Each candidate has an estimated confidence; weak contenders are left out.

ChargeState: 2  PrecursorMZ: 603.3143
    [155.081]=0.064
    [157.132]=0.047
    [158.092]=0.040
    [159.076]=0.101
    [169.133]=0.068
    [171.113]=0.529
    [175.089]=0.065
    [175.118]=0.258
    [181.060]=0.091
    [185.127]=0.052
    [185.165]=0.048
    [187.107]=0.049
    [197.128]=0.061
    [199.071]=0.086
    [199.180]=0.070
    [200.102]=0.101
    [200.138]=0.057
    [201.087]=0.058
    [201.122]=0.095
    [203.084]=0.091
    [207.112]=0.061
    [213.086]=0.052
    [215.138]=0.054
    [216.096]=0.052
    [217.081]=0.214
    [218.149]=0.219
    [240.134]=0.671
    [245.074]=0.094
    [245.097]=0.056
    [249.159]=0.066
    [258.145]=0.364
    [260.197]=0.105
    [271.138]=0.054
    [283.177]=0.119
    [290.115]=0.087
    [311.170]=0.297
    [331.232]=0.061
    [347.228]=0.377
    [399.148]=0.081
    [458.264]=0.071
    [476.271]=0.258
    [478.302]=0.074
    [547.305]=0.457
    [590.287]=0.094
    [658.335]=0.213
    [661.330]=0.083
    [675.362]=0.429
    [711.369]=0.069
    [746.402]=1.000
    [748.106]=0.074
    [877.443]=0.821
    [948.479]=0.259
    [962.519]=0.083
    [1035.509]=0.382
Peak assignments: y2+ (260.197) | y3+ (347.228) | y4+ (476.271) | y5+ (547.305) | y6+ (675.362) | y7+ (746.402) | y8+ (877.443) | y9+ (948.479) | y10+ (1035.509) | b2+ (171.113) | b3+ (258.145) | y4-H2O+ (458.264) | y6-NH3+ (658.335) | b3-H2O+ (240.134) | b4-H2O+ (311.170) | internal SA (159.076) | internal AM-CO (175.089) | internal ES-H2O (199.071) | internal AQ (200.102) | internal AE (201.087) | internal LS (201.122) | internal AM (203.084) | internal ES (217.081) | internal AQA (271.138) | internal SAM (290.115)
First choice: GLSAMAQAESLK - confident, 99%
Chemical formula: C50H88N14O18S
Monoisotopic mass: 1204.6122 Da
Precursor mass error: +1.6 ppm
Residues the ladder does not order: G1-L2, L11-K12

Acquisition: Shipboard incubation experiments with natural coastal Antarctic phytoplankton communities tested whether zinc, iron and vitamin B12 limit growth. Seawater was amended with iron, zinc, B12, combinations, or the iron chelator desferrioxamine B, and the biomass was analysed by metaproteomics to detect zinc and iron stress proteins. Experimental condition: organism: marine phytoplankton community (marine metagenome); material: seawater particulate biomass on GFF filter; setting: coastal Antarctic surface ocean, shipboard incubation; treatment: unamended control. Peptides were produced with trypsin as the protease. Acquisition was done on Orbitrap Fusion.